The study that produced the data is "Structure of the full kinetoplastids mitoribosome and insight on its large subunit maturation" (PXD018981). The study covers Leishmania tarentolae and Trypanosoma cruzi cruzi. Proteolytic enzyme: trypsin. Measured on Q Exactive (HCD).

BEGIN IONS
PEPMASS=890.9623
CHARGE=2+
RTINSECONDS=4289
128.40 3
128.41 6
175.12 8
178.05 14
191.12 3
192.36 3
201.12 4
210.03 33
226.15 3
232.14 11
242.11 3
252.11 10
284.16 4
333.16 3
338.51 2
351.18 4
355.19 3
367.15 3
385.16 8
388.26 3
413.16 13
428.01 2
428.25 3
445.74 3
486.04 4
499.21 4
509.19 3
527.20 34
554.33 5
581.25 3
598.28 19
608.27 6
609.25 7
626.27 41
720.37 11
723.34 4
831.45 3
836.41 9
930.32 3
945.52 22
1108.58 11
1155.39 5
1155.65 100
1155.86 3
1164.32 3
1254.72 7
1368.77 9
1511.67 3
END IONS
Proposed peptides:
  GSMHNVPIPKPYVEGR (near certain)
Elemental formula: C79H125N23O22S
Error: +0.6 ppm
Explained intensity: 70%
Backbone bonds with an ion: 7 of 15
Neutral mass: 1779.910 Da
Stretches of unproven order: G1-H4, P7-I8, P9-K10, P11-E14
Peak identities: y1 +R 175.12, y2 +G 232.14, y6 720.37, y8 +PK 945.52, y10 +PI 1155.65, y11 +V 1254.72, y12 +N 1368.77, b4 413.16, b5 +N 527.20, b6 +V 626.27, b8 +PI 836.41, b5-H2O 509.19, b6-H2O 608.27, b6-NH3 609.25, a4 385.16, a5 499.21, a6 598.28, internal PK 226.15, internal HN 252.11, internal HNV 351.18